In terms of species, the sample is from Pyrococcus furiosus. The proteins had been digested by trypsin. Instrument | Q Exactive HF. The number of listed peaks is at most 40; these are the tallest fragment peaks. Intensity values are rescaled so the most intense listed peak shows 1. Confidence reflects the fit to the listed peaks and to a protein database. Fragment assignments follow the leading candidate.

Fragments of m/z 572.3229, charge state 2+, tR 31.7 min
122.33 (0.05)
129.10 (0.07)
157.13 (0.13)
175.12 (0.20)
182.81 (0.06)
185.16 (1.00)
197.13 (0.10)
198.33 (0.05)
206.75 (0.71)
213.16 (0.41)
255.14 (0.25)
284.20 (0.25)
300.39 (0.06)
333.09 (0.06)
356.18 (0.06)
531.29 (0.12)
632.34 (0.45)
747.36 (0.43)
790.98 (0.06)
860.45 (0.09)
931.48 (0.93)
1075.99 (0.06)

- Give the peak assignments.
  175.12 y1 +R, 531.29 y5, 632.34 y6 +T, 747.36 y7 +D, 860.45 y8 +L, 931.48 y9 +A, 213.16 b2 +VI, 284.20 b3 +A

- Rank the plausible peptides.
  * VIALDTGEIGR 0.99

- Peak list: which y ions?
  y1, y5, y6, y7, y8 and y9.

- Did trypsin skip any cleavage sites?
  Zero.

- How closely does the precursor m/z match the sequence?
  Since the calculated m/z is 572.3220, the error works out to +1.5 ppm.

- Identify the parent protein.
  Nucleoside-triphosphatase THEP1 (PF0501, Q8TH18), residues 53 to 63.